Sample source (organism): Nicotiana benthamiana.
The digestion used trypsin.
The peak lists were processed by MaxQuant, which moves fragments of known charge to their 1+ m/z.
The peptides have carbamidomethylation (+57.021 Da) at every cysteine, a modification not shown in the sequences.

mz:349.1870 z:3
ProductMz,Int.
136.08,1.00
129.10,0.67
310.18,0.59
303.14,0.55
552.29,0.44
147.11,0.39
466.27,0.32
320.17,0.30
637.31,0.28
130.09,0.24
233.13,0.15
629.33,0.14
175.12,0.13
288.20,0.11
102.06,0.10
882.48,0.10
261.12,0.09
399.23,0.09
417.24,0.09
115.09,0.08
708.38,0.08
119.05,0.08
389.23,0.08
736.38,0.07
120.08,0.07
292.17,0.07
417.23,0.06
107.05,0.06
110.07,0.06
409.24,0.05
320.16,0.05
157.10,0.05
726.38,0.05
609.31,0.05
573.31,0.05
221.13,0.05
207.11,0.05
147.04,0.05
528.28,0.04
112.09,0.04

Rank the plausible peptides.
YRPYGVYK - 0.99

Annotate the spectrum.
147.11,y1
310.18,y2
409.24,y3
466.27,y4
629.33,y5
726.38,y6
882.48,y7
320.17,b2
417.23,b3
637.31,b5
736.38,b6
129.10,y1-H2O
130.09,y1-NH3
292.17,y2-H2O
303.14,b2-NH3
389.23,a3
609.31,a5
708.38,a6
157.10,internal GV
233.13,internal PY-CO
261.12,internal PY
320.16,internal YGV
112.09,R-NH3 immonium
136.08,Y immonium

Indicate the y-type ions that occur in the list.
y1, y2, y3, y4, y5, y6 and y7.